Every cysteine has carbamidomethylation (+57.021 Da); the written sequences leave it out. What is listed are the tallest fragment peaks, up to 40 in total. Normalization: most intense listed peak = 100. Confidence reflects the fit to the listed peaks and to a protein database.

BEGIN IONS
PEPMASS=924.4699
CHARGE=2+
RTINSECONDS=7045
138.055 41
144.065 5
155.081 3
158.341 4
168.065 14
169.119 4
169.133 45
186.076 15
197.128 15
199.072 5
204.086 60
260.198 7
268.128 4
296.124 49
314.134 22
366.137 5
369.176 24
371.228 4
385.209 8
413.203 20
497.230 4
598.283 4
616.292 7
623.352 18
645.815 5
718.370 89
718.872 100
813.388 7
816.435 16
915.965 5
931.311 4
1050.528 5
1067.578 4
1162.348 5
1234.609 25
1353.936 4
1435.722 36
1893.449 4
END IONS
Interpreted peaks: y2 at 260.198, y5 at 623.352, y9 at 1067.578, y13 at 1435.722, y13++ at 718.370, y15++ at 816.435, b3 at 314.134, b4 at 413.203, y3-H2O at 371.228, y9-NH3 at 1050.528, b2-H2O at 199.072, b3-H2O at 296.124, a4 at 385.209, precursor-NH3++ at 915.965, internal PGVD at 369.176, y13++ isotope at 718.872
Ranked matches:
- DTPVPGVDQGMKPHELK, fairly high
Modifications: none
Chemical formula: C80H130N22O26S
Monoisotopic mass: 1846.9247 Da
Bonds covered: 6 of 16
Protein match: Solute carrier family 25 member 43 (TRIADDRAFT_36034, B3RW99)
Observed mass: 1846.925 Da
Order taken from the database: D1-T2, P5-D8, Q9-K12, P13-E15, L16-K17

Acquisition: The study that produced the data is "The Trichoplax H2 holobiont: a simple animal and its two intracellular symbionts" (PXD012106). The analysed material came from Trichoplax sp. H2. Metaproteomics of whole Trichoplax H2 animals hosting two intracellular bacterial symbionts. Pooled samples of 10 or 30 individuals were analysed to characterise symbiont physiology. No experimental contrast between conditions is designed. Sample conditions: material: whole animals. Proteins were digested with trypsin. Instrument = Q Exactive; fragmentation = HCD.